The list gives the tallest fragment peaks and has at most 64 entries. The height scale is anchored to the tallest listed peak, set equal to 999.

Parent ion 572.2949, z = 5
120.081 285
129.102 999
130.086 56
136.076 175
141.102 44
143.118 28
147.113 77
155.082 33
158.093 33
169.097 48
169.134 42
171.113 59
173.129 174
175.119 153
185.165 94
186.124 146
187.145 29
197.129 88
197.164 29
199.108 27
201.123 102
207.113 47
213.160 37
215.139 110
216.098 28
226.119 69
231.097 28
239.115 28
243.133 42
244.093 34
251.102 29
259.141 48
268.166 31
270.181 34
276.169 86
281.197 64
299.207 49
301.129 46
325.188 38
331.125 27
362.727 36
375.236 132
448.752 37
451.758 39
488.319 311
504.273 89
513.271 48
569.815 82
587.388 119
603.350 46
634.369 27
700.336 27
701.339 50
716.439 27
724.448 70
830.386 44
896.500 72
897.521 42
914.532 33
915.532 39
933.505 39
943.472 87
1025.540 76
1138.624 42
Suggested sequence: GKLSQDYHTEAVDFKIEGDHVLVTR
Confidence in the match: 90%
Elemental formula: C126H197N35O41 | Mass error: -0.9 ppm | Share of listed intensity explained: 59% | Backbone bonds with an ion: 11 of 24 | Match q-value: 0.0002 | Neutral mass: 2856.438 Da | Residues the ladder does not order: G1-K2, S4-K15, G18-D19
Matched peaks:
ion	m/z
imm. F	120.081
imm. Y	136.076
b3-H2O++	141.102
internal AV-CO	143.118
y1-NH3	158.093
b2-NH3	169.097
internal AV	171.113
internal LS-CO	173.129
y1	175.119
internal VL-CO	185.165
b2	186.124
internal LS	201.123
internal VL	213.160
internal IE-CO	215.139
internal SQ	216.098
internal TE	231.097
internal HT	239.115
internal IE	243.133
internal QD	244.093
y2-NH3	259.141
y2	276.169
b3-H2O	281.197
b3	299.207
internal YH	301.129
internal SQD	331.125
y6++	362.727
y3	375.236
y8++	448.752
y4	488.319
y9-H2O++	504.273
y9++	513.271
y10++	569.815
y5	587.388
y6	724.448
y8	896.500
y9	1025.540
y10	1138.624

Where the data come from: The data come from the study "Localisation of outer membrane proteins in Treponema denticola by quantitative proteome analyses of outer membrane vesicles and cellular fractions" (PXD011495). The sample analysed here came from Treponema denticola ATCC 35405. Enzyme: trypsin. Acquisition instrument: Q Exactive.